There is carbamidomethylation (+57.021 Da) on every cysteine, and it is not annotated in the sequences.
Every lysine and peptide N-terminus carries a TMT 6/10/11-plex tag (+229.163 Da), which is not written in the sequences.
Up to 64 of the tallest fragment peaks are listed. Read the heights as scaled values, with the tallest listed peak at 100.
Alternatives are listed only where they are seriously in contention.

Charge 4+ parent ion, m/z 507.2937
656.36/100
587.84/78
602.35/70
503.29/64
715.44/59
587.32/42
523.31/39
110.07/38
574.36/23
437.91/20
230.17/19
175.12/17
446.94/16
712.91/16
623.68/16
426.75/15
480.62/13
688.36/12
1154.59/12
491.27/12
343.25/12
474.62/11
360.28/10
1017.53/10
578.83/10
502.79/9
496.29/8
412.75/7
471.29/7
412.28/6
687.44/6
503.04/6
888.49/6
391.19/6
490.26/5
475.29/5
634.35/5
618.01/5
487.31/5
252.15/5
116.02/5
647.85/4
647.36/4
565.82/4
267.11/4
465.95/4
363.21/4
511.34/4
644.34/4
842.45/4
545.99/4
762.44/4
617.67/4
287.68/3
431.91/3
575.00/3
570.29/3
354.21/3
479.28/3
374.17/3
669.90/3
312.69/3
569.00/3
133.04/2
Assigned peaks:
175.12 y1+ +R
391.19 y3+ +SE
490.26 y4+ +V
587.32 y5+ +P
688.36 y6+ +T
523.31 y7++ +K
587.84 y8++ +E
656.36 y9++ +H
437.91 y9+++
712.91 y10++ +L
762.44 y11++ +V
842.45 y12++ +C
343.25 b1+ +L
503.29 b2+ +C
602.35 b3+ +V
715.44 b4+ +L
426.75 b5++ +H
491.27 b6++ +E
669.90 b7++ +K
446.94 b7+++
480.62 b8+++ +T
545.99 b10+++ +PV
575.00 b11+++ +S
618.01 b12+++ +E
374.17 y3-NH3+
570.29 y5-NH3+
578.83 y8-H2O++
647.36 y9-H2O++
647.85 y9-NH3++
475.29 a2+
574.36 a3+
687.44 a4+
502.79 prec-H2O++++
503.04 prec-NH3++++
267.11 internal HE
487.31 internal EK
110.07 Imm-H
133.04 Imm-C(cam)
230.17 intact tag
Potential peptides:
  LCVLHEKTPVSER - confident
Molecular formula: C83[13C]8H154N22[15N]2O25S
Error: +0.5 ppm
Explained intensity: 84%
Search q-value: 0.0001
Source protein: Albumin (ALB, P49064)
Residues: 484-496

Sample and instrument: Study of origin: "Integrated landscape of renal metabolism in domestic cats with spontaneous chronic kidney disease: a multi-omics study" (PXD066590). Biological source: Felis catus. Sample conditions: material: kidney medulla. Digestion enzyme: trypsin. Note that the instrument was Orbitrap Fusion Lumos.